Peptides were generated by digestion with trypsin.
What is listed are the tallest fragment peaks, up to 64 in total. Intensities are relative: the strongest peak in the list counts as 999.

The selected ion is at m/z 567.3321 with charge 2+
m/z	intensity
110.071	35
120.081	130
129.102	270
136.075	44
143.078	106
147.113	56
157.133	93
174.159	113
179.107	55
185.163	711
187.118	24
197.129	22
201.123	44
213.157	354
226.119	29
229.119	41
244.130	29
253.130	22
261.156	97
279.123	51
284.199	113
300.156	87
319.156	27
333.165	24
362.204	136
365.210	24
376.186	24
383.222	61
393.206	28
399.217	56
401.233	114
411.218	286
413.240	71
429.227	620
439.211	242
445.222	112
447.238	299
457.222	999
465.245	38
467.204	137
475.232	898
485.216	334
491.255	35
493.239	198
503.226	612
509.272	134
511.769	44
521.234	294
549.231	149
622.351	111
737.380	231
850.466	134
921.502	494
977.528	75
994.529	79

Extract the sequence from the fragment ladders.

From precursor m/z 567.3321 and charge 2+, the neutral mass comes to 1132.650 Da.

y ions: C-terminus first, starting mass water plus a proton (19.018):
y1 147.113: +128.095 = K
y2 261.156: +114.043 = N
y3 362.204: +101.048 = T
y4 509.272: +147.068 = F
y5 622.351: +113.079 = L/I
y6 737.380: +115.029 = D
y7 850.466: +113.086 = L/I
y8 921.502: +71.036 = A
Step from the final y ion to the whole peptide (MH+): 212.15 = possibly L/I + V (order not shown)

b ions read from the N-terminal end; the starting point is a proton (1.007):
b2 213.157: +212.150 = possibly L/I + V (order not shown)
b3 284.199: +71.042 = A

These steps get as far as <212.150>ALDLFTNK, leaving the gaps open. Each L may be isoleucine.

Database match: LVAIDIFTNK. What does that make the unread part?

LV accounts for the 212.150 gap (calc. 212.152).
Its calculated mass is 1132.649 Da, and the precursor gives 1132.650.

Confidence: 99%
Peak annotations:
120.081 → F immonium
129.102 → y1-H2O
147.113 → y1
185.163 → a2
213.157 → b2
244.130 → y2-NH3
261.156 → y2
284.199 → b3
300.156 → internal AID
362.204 → y3
376.186 → internal DIF
413.240 → internal AIDI
491.255 → y4-H2O
509.272 → y4
622.351 → y5
737.380 → y6
850.466 → y7
921.502 → y8